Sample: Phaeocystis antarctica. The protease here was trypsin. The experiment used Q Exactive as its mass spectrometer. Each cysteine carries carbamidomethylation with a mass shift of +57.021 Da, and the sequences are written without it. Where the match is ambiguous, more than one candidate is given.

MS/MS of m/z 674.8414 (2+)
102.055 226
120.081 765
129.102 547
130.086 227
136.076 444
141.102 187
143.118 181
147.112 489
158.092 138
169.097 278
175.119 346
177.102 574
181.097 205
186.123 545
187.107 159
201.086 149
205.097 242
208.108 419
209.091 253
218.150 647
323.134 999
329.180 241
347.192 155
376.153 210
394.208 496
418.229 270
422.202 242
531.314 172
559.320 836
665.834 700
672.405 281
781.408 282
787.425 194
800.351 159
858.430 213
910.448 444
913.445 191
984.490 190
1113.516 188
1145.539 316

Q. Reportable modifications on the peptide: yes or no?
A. No modification to report.

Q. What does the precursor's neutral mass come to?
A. 1347.668 Da [(m/z − 1.00728) × 2].

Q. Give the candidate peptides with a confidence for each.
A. QPNVESYLAEAK, probability 99%

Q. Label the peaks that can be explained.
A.
  102.055 Imm-E
  129.102 y1-H2O
  130.086 y1-NH3
  136.076 Imm-Y
  147.112 y1
  201.086 int. AE
  208.108 b2-H2O
  209.091 b2-NH3
  218.150 y2
  323.134 b3-NH3
  329.180 y3-H2O
  347.192 y3
  418.229 y4
  422.202 b4-NH3
  531.314 y5
  665.834 prec-H2O(2+)
  781.408 y7
  800.351 b7-H2O
  910.448 y8
  913.445 b8-H2O
  1113.516 b10-H2O